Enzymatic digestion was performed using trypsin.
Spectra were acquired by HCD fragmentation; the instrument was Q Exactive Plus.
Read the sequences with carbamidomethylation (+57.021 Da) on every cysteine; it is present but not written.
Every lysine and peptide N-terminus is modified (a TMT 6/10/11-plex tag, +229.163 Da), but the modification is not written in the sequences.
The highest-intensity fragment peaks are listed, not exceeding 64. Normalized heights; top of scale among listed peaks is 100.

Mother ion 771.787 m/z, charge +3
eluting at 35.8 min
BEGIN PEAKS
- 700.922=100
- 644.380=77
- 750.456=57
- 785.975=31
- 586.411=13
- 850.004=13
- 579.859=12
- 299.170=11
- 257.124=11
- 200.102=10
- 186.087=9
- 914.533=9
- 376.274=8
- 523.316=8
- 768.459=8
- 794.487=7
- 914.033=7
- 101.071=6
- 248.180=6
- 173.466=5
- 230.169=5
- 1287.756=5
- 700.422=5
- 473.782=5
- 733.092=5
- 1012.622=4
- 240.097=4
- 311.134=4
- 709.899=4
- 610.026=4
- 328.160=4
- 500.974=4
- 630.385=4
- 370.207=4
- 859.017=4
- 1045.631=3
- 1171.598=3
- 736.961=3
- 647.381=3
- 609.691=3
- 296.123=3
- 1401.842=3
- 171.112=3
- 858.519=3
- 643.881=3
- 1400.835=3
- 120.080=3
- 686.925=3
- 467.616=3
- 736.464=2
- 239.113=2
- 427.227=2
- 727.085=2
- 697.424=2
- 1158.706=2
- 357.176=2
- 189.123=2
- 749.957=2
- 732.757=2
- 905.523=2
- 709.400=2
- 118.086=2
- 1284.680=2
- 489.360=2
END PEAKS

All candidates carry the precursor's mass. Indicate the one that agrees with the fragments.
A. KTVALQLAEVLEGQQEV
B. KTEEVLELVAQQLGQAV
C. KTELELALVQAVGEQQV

B, i.e. KTEEVLELVAQQLGQAV. The number of matched b and y ions is 1 for A, 15 for B and 1 for C.

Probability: 99%
Labelled peaks: 101.071 Imm-Q, 118.086 y1, 171.112 y2-H2O, 186.087 internal GQ, 189.123 y2, 200.102 internal AQ, 230.169 tag ion, 257.124 internal QQ, 299.170 y3-H2O, 328.160 internal AQQ, 357.176 y4-NH3, 370.207 internal QQL, 427.227 internal VAQQ, 473.782 b4++, 523.316 b5++, 579.859 b6++, 644.380 b7++, 700.922 b8++, 750.456 b9++, 785.975 b10++, 850.004 b11++, 905.523 b12-NH3++, 914.033 b12++, 914.533 b12++ isotope, 1045.631 b5, 1158.706 b6, 1287.756 b7, 1400.835 b8, 1401.842 b8 isotope